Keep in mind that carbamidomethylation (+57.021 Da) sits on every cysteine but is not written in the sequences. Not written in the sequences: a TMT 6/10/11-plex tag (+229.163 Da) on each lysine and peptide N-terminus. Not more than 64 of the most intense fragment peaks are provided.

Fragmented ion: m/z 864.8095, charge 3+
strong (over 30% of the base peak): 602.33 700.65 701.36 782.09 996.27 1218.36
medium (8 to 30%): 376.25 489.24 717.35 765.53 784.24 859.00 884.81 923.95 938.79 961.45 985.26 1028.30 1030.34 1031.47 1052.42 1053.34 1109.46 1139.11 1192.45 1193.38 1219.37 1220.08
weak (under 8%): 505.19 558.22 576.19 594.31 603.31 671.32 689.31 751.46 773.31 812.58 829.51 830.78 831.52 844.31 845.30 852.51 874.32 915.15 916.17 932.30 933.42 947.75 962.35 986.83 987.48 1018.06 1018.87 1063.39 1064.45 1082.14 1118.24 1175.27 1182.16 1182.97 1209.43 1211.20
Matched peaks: 376.25: y1 +K, 489.24: y2 +I, 602.33: y3 +I, 717.35: y4 +D, 845.30: y5 +Q, 932.30: y6 +S, 1063.39: y7 +M, 1192.45: y8 +E, 782.09: y11²⁺ +RVD, 961.45: y14²⁺ +LMD, 1018.06: y15²⁺ +L, 1082.14: y16²⁺ +Q, 1139.11: y17²⁺ +L, 558.22: b3 +SLQ, 671.32: b4 +L, 784.24: b5 +L, 1030.34: b7 +MD, 701.36: b10²⁺ +RVD, 765.53: b11²⁺ +E, 874.32: b13²⁺ +MS, 938.79: b14²⁺ +Q, 996.27: b15²⁺ +D, 1052.42: b16²⁺ +I, 1109.46: b17²⁺ +I, 859.00: parent-H2O³⁺, 603.31: y3+i, 933.42: y6+i, 1031.47: b7+i, 1193.38: y8+i
Best hit: SLQLLMDRVDEMSQDIIK
Probability correct: 0.99
PTMs: only the fixed ones; Molecular formula: C106[13C]8H196N26[15N]2O35S2; Error: -0.1 ppm; Share of listed intensity explained: 61%; Source protein: Eukaryotic translation initiation factor 3 subunit H (Eif3h, Q91WK2); Residues: 242-259; Species: Mus musculus

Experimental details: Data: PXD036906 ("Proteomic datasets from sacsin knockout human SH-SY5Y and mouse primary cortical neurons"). The sample under study is from Mus musculus. Protein cleavage by trypsin. Frag. method: CID. Expect fragment mass errors of up to 0.5 m/z.